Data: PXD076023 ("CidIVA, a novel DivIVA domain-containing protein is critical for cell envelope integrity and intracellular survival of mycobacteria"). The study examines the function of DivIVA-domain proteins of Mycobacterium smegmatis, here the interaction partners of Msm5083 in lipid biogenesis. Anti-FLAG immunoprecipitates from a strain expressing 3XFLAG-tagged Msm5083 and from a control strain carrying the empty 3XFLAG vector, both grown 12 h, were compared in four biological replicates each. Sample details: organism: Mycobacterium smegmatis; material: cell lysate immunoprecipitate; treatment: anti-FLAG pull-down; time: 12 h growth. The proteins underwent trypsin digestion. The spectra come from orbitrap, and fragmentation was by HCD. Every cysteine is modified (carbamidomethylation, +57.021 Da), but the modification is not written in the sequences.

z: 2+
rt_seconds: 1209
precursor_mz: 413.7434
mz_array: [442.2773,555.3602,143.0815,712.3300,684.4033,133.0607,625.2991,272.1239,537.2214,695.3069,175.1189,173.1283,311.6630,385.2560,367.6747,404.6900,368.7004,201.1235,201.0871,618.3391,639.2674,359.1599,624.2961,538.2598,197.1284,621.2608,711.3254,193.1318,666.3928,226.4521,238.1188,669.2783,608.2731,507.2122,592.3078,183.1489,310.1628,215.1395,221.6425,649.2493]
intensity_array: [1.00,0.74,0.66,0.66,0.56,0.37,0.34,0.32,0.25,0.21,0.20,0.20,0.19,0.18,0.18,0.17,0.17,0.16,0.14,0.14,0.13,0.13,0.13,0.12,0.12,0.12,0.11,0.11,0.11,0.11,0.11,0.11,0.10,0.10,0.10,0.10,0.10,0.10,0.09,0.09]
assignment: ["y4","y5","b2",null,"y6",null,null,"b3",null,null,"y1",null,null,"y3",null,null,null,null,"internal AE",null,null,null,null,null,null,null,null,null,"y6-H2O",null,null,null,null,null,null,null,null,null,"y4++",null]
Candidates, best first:
#1 AAELGPLR (near certain)
PTMs: none
Chemical formula: C36H63N11O11
Bonds covered: 5 of 7
Order taken from the database: P6-L7